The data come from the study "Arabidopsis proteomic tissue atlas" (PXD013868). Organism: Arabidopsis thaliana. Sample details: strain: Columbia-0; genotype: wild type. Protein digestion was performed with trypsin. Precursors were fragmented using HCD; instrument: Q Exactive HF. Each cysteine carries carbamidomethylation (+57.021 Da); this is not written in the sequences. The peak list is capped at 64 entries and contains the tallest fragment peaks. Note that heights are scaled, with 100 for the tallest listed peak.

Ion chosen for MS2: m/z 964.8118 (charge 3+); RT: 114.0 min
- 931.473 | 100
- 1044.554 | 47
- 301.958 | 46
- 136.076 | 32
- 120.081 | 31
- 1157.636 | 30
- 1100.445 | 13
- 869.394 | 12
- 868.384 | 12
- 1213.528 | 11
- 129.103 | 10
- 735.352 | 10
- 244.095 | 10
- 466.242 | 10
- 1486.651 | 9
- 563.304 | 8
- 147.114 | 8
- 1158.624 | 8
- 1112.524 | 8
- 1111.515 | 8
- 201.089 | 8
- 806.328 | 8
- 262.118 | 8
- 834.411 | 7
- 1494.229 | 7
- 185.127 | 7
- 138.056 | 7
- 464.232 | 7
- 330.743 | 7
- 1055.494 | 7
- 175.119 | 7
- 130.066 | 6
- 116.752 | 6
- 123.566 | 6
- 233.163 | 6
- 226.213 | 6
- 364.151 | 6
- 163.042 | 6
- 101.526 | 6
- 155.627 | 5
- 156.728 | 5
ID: KYNQLFDMAYAENFILPVGDVSETK
Assignment confidence: 0.90
Competing matches: nothing close
Modifications: none
Theoretical neutral mass: 2891.4051 Da
Mass error: +2.9 ppm
Matched intensity: 63%
Backbone bonds with an ion: 9 of 24
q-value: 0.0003
Neutral mass: 2891.414 Da
Annotation: 147.114 is y1 | 464.232 is y4 | 563.304 is y5 | 735.352 is y7 | 834.411 is y8 | 931.473 is y9 | 466.242 is y9++ | 1044.554 is y10 | 1157.636 is y11 | 1111.515 is b9 | 868.384 is b14++ | 129.103 is y1-H2O | 201.089 is internal-AE | 262.118 is internal-NF | 364.151 is internal-YAE | 120.081 is F immonium | 136.076 is Y immonium | 1112.524 is b9 isotope